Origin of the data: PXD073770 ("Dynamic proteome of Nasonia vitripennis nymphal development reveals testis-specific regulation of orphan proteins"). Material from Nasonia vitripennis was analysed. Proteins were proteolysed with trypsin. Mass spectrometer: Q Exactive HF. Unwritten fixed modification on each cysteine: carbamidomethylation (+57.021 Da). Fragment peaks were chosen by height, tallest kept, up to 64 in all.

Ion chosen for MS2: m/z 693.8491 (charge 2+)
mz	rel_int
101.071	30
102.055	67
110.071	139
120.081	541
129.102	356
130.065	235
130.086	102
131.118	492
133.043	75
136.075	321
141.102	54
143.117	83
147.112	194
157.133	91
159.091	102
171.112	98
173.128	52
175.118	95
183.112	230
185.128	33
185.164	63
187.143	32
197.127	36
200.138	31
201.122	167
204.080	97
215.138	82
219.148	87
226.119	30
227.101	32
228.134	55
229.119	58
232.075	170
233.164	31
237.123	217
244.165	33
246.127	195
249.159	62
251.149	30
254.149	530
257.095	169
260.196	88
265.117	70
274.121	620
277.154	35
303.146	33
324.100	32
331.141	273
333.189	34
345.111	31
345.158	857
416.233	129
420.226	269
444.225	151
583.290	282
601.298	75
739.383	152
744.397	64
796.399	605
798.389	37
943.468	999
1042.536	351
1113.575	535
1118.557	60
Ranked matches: {"LCAVFGGVYCLK": "99%"}
Modifications: only the fixed ones | Molecular formula: C63H99N15O16S2 | Calculated mass: 1385.6836 Da | Precursor error: +0.1 ppm | Matched intensity: 67% | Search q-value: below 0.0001 | Protein match: Rab proteins geranylgeranyltransferase component A (100116455, A0A7M7G2A1) | Taxon: Nasonia vitripennis | Measured neutral mass: 1385.684 Da | Order not fixed by the main ion series: L1-C2, G7-V8
Peak annotations: y8 = 943.47, b3 = 345.16, b2 = 274.12, y7 = 796.40, imm(F) = 120.08, y10 = 1113.58, y1-H2O = 129.10, y9 = 1042.54, imm(Y) = 136.08, y4 = 583.29, int(CAV) = 331.14, y3 = 420.23, a2 = 246.13, y1 = 147.11, int(CA) = 232.08, y6 = 739.38, b4 = 444.23, a4 = 416.23, y1-NH3 = 130.09, int(AV) = 171.11, int(CA-CO) = 204.08, y2 = 260.20, int(AV-CO) = 143.12, imm(C(cam)) = 133.04, int(YC) = 324.10